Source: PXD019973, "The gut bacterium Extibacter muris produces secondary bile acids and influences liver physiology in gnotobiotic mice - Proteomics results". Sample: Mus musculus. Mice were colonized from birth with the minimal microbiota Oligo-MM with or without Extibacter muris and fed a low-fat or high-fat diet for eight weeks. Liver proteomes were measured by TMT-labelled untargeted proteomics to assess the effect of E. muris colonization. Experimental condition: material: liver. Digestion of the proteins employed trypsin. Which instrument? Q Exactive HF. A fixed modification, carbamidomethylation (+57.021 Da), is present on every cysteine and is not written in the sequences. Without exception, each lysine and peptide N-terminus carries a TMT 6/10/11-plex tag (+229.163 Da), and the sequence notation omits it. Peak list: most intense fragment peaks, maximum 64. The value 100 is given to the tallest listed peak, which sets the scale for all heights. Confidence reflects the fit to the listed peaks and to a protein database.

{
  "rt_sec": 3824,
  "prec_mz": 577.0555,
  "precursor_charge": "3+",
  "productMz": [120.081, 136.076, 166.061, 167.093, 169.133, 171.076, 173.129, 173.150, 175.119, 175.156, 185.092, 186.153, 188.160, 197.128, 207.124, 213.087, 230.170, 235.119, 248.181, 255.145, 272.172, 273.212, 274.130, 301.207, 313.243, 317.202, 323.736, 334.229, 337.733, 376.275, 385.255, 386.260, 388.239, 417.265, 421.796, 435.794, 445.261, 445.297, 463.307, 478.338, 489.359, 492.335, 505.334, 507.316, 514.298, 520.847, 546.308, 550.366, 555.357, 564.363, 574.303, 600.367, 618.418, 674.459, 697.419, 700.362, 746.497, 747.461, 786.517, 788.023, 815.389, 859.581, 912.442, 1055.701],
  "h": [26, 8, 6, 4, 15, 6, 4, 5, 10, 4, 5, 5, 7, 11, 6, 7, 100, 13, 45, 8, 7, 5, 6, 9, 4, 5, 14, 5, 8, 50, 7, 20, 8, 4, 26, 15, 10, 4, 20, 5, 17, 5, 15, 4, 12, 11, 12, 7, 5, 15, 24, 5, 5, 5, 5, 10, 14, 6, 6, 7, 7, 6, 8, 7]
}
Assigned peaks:
m/z 230.170: whole tag
m/z 317.202: b1
m/z 337.733: b2++
m/z 376.275: y1
m/z 386.260: b3++
m/z 435.794: b4++
m/z 489.359: y2
m/z 492.335: b5++
m/z 520.847: b6++
m/z 555.357: b7-H2O++
m/z 564.363: b7++
m/z 674.459: b2
m/z 746.497: y5
m/z 859.581: y6
m/z 1055.701: y8
Peptide: SKPVLGSIIK 0.99
Modifications: only the fixed ones
Chemical formula: C72[13C]12H148N15[15N]3O19
Intensity explained: 38%
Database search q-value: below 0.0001
Protein match: Phenylalanine-4-hydroxylase (Pah, P16331)
Organism: Mus musculus
Observed mass: 1728.145 Da
Residues the ladder does not order: none